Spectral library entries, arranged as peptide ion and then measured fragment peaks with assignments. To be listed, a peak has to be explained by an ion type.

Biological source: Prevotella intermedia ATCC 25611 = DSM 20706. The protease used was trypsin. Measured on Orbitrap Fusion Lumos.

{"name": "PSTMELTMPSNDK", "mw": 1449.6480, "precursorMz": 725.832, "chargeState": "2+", "masses": [104.053, 129.102, 130.086, 147.113, 157.097, 167.082, 185.092, 205.101, 215.085, 215.139, 233.096, 261.091, 262.140, 268.130, 281.125, 286.140, 299.136, 326.172, 344.128, 344.182, 359.157, 362.139, 374.175, 376.183, 389.186, 399.171, 414.163, 417.181, 445.205, 446.190, 449.171, 463.216, 475.223, 518.229, 528.214, 542.258, 543.244, 546.224, 560.269, 624.785, 625.287, 631.314, 641.297, 659.308, 673.297, 691.309, 742.345, 760.354, 774.347, 775.338, 792.357, 873.387, 887.429, 891.398, 905.441, 1016.473, 1034.484, 1165.524, 1266.571, 1267.573, 1335.593, 1336.592, 1353.603, 1354.605], "heights": [28, 39, 19, 44, 167, 112, 172, 43, 17, 11, 46, 49, 52, 279, 16, 203, 34, 21, 24, 17, 27, 49, 25, 75, 48, 38, 152, 48, 15, 14, 22, 70, 29, 42, 33, 91, 93, 128, 999, 13, 16, 32, 16, 46, 29, 204, 52, 27, 11, 13, 260, 22, 16, 13, 189, 31, 159, 79, 74, 76, 11, 14, 70, 84], "assignment": ["immonium M", "y1-H2O", "y1-NH3", "y1", "a2", "b2-H2O", "b2", "TM-CO internal", "TM-H2O internal", "LT internal", "TM internal", "ME internal", "y2", "b3-H2O", "PSN-H2O internal", "b3", "PSN internal", "ELT-H2O internal", "TME-H2O internal", "ELT internal", "y3-NH3", "TME internal", "MEL internal", "y3", "a4", "b4-H2O", "PSND internal", "b4", "y4-H2O", "y4-NH3", "STME internal", "y4", "TMEL internal", "a5", "b5-H2O", "y5-H2O", "y5-NH3", "b5", "y5", "y11-H2O(2+)", "y11-H2O(2+)+i", "a6", "b6-H2O", "b6", "y6-H2O", "y6", "b7-H2O", "b7", "y7-H2O", "y7-NH3", "y7", "b8-H2O", "y8-H2O", "b8", "y8", "y9-H2O", "y9", "y10", "y11", "y11+i", "y12-H2O", "y12-H2O+i", "y12", "y12+i"]}
Confidence: 99%

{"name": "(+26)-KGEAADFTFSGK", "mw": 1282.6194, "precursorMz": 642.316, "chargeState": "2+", "masses": [101.107, 102.055, 120.080, 127.123, 129.102, 130.086, 147.113, 155.117, 186.123, 204.134, 291.166, 341.182, 438.234, 539.280, 581.256, 598.281, 633.312, 633.804, 686.349, 717.352, 728.319, 745.346, 801.376, 828.388, 829.376, 846.394, 872.417, 943.454, 1129.511], "heights": [56, 85, 277, 96, 797, 257, 492, 390, 283, 409, 589, 133, 212, 146, 154, 231, 168, 999, 210, 107, 89, 120, 157, 155, 199, 127, 153, 244, 351], "assignment": ["immonium K", "immonium E", "immonium F", "a1", "y1-H2O", "y1-NH3", "y1", "b1", "y2-H2O", "y2", "y3", "b3", "y4", "y5", "b6-NH3", "b6", "precursor-H2O(2+)", "precursor-NH3(2+)", "y6", "a7", "b7-NH3", "b7", "y7", "b8-H2O", "b8-NH3", "b8", "y8", "y9", "y11"]}
Confidence: 90%

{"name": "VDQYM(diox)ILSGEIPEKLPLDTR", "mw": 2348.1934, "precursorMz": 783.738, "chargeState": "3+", "masses": [136.076, 173.128, 175.119, 183.113, 183.149, 187.108, 199.108, 201.123, 211.144, 215.103, 215.139, 227.103, 229.119, 243.134, 244.093, 249.127, 274.104, 276.167, 277.122, 315.167, 326.171, 327.101, 343.161, 355.198, 387.188, 390.206, 391.196, 407.157, 440.186, 455.160, 468.282, 478.231, 506.228, 534.807, 570.188, 591.350, 601.332, 669.257, 684.381, 714.416, 727.897, 840.981, 842.508, 922.496, 971.553, 1004.029, 1059.547, 1068.059, 1068.606, 1125.571, 1181.690, 1310.731, 1367.754, 1454.787, 1567.869], "heights": [77, 51, 57, 25, 66, 66, 25, 69, 28, 142, 62, 64, 26, 37, 97, 45, 113, 690, 76, 28, 24, 169, 225, 117, 141, 31, 30, 33, 78, 37, 96, 35, 30, 232, 121, 84, 421, 68, 84, 170, 274, 159, 102, 193, 55, 229, 50, 25, 999, 73, 87, 31, 97, 159, 48], "assignment": ["immonium Y", "LS-CO internal", "y1", "LS-H2O internal", "IP-CO internal", "a2", "PE-CO internal", "LS internal", "IP internal", "b2", "EI-CO internal", "PE internal", "LD internal", "EI internal", "DQ internal", "M(diox)I-CO internal", "SGE internal", "y2", "M(diox)I internal", "a3", "PLD internal", "YM(diox) internal", "b3", "PEK internal", "LSGE internal", "M(diox)IL internal", "y3", "DQY internal", "YM(diox)I internal", "QYM(diox) internal", "IPEK internal", "a4", "b4", "y9(2+)", "DQYM(diox) internal", "y10(2+)", "y5", "b5", "y12(2+)", "y6", "y13(2+)", "y15(2+)", "y7", "y16(2+)", "y8", "y17(2+)", "y18-NH3(2+)", "y18(2+)", "y9", "y19(2+)", "y10", "y11", "y12", "y13", "y14"]}
Confidence: 90%

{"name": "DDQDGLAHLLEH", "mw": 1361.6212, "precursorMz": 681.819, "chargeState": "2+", "masses": [101.071, 102.055, 110.071, 156.077, 203.067, 231.062, 242.150, 267.109, 285.120, 286.140, 359.121, 398.204, 435.272, 445.249, 474.149, 493.279, 511.289, 531.169, 557.788, 558.281, 648.347, 673.312, 719.385, 832.469, 852.351, 889.490, 965.433, 1004.517, 1078.524, 1207.558], "heights": [525, 97, 364, 999, 150, 247, 111, 195, 197, 182, 115, 201, 83, 161, 104, 122, 236, 121, 154, 262, 273, 110, 413, 88, 181, 428, 174, 303, 128, 216], "assignment": ["immonium Q", "immonium E", "immonium H", "y1", "a2", "b2", "GLA internal", "y2-H2O", "y2", "DGL internal", "b3", "y3", "LAHL internal", "y8(2+)", "b4", "y4-H2O", "y4", "b5", "y10-H2O(2+)", "y10-NH3(2+)", "y5", "precursor-NH3(2+)", "y6", "y7", "b8", "y8", "b9", "y9", "b10", "b11"]}
Confidence: 99%